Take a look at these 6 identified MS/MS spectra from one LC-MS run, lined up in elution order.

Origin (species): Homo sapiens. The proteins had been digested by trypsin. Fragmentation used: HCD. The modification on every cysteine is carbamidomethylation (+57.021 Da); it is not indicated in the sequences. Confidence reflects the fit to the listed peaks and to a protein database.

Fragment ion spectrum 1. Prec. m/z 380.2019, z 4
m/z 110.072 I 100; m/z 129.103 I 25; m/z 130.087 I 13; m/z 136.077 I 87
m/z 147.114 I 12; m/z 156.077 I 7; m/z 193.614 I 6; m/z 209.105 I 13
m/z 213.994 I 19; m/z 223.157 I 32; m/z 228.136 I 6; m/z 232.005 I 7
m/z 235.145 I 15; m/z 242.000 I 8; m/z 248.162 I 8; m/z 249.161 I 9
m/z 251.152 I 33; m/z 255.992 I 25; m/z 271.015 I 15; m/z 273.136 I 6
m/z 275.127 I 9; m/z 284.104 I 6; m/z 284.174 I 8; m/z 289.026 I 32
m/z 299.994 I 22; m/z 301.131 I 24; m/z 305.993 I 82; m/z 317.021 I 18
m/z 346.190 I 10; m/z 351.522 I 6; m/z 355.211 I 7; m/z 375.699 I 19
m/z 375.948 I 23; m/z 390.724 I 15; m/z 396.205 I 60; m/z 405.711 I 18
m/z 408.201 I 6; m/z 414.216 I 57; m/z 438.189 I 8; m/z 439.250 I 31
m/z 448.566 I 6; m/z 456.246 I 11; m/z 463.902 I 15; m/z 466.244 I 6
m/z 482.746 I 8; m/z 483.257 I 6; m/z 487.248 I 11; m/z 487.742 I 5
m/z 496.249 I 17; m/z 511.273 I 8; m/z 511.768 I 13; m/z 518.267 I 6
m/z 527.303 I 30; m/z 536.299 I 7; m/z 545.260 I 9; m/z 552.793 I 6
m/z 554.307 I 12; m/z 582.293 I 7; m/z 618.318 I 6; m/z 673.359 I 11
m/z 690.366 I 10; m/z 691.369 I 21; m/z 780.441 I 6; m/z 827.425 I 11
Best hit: HIYLYHHAQAHK
Confidence in the match: 99%
Modified residues: none
Precursor error: +6.4 ppm
Annotated peaks:
147.114: y_1
284.174: y_2
355.211: y_3
554.307: y_5
691.369: y_6
346.190: y_6++
496.249: y_8++
552.793: y_9++
251.152: b_2
414.216: b_3
527.303: b_4
690.366: b_5
827.425: b_6
482.746: b_7++
518.267: b_8++
582.293: b_9++
129.103: y_1-H2O
130.087: y_1-NH3
466.244: y_4-NH3
487.742: y_8-NH3++
396.205: b_3-H2O
223.157: a_2
375.699: parent-H2O++++
375.948: parent-NH3++++
209.105: internal HA
273.136: internal YH-CO
275.127: internal HH
301.131: internal YH
408.201: internal HAQA
438.189: internal YHH
110.072: H immonium
136.077: Y immonium

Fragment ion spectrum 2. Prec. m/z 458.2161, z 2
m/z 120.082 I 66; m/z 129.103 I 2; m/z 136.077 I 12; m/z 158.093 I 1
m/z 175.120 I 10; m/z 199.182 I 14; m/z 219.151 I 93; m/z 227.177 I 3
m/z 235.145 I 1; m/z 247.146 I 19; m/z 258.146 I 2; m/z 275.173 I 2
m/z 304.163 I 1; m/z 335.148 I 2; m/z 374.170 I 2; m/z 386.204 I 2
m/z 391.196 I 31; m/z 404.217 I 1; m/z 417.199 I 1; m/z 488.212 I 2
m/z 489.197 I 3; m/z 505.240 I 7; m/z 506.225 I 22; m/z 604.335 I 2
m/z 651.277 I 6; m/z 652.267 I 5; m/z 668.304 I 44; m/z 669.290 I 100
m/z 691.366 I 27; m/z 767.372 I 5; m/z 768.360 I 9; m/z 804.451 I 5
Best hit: FVYN[+0.9840]SER
Confidence in the match: 99%
Modified residues: deamidation on N4
Precursor error: +4.6 ppm
Annotated peaks:
175.120: y_1
304.163: y_2
391.196: y_3
506.225: y_4
669.290: y_5
335.148: y_5++
768.360: y_6
247.146: b_2
158.093: y_1-NH3
374.170: y_3-NH3
488.212: y_4-H2O
489.197: y_4-NH3
651.277: y_5-H2O
652.267: y_5-NH3
219.151: a_2
120.082: F immonium
136.077: Y immonium

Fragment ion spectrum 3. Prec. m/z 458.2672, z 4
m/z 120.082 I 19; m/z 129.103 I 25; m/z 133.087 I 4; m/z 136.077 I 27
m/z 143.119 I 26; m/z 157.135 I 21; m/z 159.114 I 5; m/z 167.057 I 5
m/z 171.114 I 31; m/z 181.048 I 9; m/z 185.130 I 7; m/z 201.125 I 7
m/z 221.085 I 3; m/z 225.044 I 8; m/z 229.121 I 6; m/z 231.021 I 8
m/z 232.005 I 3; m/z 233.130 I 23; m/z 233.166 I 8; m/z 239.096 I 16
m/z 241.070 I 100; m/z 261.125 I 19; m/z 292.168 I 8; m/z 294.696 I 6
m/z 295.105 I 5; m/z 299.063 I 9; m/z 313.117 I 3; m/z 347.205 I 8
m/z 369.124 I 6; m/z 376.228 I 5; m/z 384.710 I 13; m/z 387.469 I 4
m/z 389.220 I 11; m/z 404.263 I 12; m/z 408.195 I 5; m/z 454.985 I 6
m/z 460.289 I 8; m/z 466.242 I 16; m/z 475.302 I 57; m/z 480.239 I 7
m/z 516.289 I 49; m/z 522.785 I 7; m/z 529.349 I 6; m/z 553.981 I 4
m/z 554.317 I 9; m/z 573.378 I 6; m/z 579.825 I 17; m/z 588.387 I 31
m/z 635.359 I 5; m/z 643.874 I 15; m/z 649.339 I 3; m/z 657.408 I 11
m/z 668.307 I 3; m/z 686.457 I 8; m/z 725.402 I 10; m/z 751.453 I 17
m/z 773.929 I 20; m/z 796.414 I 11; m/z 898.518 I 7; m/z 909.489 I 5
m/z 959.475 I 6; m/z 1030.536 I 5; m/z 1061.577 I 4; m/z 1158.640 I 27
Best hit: VALPYKPYFYIATRK
Confidence in the match: 99%
Modified residues: none
Precursor error: +8.6 ppm
Annotated peaks:
404.263: y_3
475.302: y_4
588.387: y_5
294.696: y_5++
751.453: y_6
376.228: y_6++
898.518: y_7
1061.577: y_8
1158.640: y_9
579.825: y_9++
643.874: y_10++
725.402: y_11++
773.929: y_12++
516.289: y_12+++
387.469: y_12++++
553.981: y_13+++
171.114: b_2
129.103: y_1-H2O
522.785: y_8-NH3++
635.359: y_10-NH3++
143.119: a_2
157.135: internal AL-CO
185.130: internal AL
233.130: internal PY-CO
261.125: internal PY
292.168: internal YK
389.220: internal PYK
408.195: internal PYF
649.339: internal PYKPY
120.082: F immonium
136.077: Y immonium

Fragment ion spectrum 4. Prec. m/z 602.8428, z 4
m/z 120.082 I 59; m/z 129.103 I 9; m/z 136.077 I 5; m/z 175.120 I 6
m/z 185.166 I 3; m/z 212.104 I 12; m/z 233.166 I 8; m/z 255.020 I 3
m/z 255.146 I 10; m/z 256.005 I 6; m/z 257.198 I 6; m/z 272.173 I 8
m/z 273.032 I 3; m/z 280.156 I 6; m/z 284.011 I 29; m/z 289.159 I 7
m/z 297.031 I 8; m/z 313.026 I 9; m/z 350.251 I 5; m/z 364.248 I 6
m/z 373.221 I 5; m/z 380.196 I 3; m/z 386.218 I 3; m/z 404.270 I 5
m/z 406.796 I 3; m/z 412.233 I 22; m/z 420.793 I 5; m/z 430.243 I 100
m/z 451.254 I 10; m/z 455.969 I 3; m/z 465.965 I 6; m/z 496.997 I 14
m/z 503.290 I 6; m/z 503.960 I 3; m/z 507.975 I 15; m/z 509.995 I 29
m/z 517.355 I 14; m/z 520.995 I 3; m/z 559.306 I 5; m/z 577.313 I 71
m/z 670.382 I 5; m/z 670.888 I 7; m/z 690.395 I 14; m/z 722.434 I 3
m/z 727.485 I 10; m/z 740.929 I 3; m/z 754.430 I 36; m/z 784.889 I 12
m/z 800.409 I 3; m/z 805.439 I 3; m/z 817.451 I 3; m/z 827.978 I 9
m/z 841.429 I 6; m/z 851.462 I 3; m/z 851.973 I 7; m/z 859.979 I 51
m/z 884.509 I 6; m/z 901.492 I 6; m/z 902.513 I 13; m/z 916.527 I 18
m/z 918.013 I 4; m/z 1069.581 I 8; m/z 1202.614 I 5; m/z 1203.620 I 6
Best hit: KKFLPLLM[+15.9949]TNHPAPNLFGTPR
Confidence in the match: 99%
Modified residues: oxidation on M8
Precursor error: +9.2 ppm
Annotated peaks:
175.120: y_1
272.173: y_2
373.221: y_3
430.243: y_4
577.313: y_5
289.159: y_5++
690.395: y_6
901.492: y_8
451.254: y_8++
1069.581: y_10
784.889: y_14++
841.429: y_15++
257.198: b_2
129.103: b_2++
404.270: b_3
517.355: b_4
727.485: b_6
364.248: b_6++
420.793: b_7++
670.382: b_11++
754.430: b_13++
503.290: b_13+++
859.979: b_15++
916.527: b_16++
255.146: y_2-NH3
412.233: y_4-H2O
559.306: y_5-H2O
280.156: y_5-H2O++
851.462: b_15-NH3++
212.104: internal PN
380.196: internal PAPN
120.082: F immonium
670.888: b_11++ isotope

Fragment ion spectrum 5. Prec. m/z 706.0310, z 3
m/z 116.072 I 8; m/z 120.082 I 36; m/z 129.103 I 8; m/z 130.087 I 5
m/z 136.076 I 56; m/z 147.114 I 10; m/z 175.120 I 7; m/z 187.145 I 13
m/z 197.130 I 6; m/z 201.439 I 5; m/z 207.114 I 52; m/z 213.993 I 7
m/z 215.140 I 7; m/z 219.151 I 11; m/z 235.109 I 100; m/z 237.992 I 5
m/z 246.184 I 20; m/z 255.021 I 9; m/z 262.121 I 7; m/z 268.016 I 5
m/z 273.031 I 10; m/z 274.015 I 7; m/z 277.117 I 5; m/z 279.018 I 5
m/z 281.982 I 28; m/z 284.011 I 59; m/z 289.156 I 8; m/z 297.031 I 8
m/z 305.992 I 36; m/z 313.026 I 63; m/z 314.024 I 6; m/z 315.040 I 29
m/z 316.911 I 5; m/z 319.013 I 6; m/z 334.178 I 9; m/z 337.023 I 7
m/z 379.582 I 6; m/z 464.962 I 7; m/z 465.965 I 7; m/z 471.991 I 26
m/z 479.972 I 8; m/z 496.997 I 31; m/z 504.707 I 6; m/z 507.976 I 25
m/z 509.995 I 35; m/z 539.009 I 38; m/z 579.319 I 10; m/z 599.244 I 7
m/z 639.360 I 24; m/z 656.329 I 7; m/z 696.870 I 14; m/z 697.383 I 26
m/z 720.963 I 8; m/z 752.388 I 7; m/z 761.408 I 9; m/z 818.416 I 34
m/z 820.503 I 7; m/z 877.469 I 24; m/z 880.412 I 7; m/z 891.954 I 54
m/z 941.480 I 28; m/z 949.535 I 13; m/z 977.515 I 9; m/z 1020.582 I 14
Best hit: YAVFNEDGSLAELKGFEVK
Confidence in the match: 99%
Modified residues: none
Precursor error: +8.8 ppm
Annotated peaks:
147.114: y_1
246.184: y_2
579.319: y_5
820.503: y_7
949.535: y_8
1020.582: y_9
639.360: y_12++
696.870: y_13++
761.408: y_14++
818.416: y_15++
891.954: y_16++
941.480: y_17++
235.109: b_2
334.178: b_3
129.103: y_1-H2O
130.087: y_1-NH3
752.388: y_14-H2O++
207.114: a_2
262.121: internal FN
277.117: internal FE
120.082: F immonium
136.076: Y immonium

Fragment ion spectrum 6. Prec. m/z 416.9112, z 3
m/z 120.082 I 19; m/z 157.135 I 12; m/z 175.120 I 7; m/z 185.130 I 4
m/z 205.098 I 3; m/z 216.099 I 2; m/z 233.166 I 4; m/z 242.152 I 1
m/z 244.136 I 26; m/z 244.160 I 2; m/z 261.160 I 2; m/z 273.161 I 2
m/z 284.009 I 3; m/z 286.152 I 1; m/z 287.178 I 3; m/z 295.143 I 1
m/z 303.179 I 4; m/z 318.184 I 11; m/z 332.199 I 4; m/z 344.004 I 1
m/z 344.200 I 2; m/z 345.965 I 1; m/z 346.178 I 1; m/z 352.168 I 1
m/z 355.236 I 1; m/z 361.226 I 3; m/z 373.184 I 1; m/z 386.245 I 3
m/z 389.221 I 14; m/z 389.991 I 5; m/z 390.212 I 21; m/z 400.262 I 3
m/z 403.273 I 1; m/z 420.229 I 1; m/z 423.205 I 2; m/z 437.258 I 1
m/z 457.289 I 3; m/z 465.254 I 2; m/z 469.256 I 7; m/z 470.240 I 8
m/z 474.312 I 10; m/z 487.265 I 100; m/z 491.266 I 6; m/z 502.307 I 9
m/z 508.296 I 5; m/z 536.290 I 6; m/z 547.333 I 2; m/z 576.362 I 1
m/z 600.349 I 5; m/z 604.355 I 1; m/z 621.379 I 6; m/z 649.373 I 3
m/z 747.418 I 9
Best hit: ALFGIFIPSQR
Confidence in the match: 99%
Modified residues: none
Precursor error: +7.3 ppm
Annotated peaks:
175.120: y_1
303.179: y_2
390.212: y_3
487.265: y_4
244.136: y_4++
600.349: y_5
747.418: y_6
185.130: b_2
332.199: b_3
389.221: b_4
502.307: b_5
649.373: b_6
286.152: y_2-NH3
373.184: y_3-NH3
469.256: y_4-H2O
470.240: y_4-NH3
157.135: a_2
361.226: a_4
474.312: a_5
621.379: a_6
205.098: internal FG
216.099: internal SQ
233.166: internal LF-CO
261.160: internal LF
318.184: internal LFG
465.254: internal FGIF
120.082: F immonium